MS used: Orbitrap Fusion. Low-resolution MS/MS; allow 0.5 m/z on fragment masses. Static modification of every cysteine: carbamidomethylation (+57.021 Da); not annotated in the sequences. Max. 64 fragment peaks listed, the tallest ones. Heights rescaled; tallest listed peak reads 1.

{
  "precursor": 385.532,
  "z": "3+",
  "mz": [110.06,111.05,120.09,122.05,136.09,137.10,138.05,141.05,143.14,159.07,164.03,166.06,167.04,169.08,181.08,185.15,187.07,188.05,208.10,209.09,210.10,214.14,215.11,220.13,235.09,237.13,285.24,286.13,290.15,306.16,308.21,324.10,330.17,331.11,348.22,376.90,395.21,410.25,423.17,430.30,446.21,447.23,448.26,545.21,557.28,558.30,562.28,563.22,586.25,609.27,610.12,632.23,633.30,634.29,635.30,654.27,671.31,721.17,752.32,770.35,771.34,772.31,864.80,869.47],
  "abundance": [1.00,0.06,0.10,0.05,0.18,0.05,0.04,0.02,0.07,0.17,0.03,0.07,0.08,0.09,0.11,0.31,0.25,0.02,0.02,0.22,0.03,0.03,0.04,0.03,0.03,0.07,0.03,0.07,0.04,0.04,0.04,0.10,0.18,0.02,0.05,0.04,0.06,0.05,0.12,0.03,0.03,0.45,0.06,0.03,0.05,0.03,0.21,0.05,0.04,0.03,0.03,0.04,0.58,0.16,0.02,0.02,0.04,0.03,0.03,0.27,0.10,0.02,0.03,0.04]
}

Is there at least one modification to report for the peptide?
Yes. To report: a heavy SILAC label on R10.

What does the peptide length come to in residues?
Its length is 10 residues.

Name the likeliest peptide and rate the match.
1. VDAVHADVYR(+10) 99%

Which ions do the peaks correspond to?
imm(H) = 110.06, imm(Y) = 136.09, y1-H2O = 167.04, y1 = 185.15, a2 = 187.07, b2 = 215.11, b3 = 286.13, y2-H2O = 330.17, y2 = 348.22, y3 = 447.23, y3 13C = 448.26, y4-NH3 = 545.21, y4 = 562.28, y4 13C = 563.22, y5 = 633.30, y5 13C = 634.29, y6 = 770.35, y6 13C = 771.34, y7 = 869.47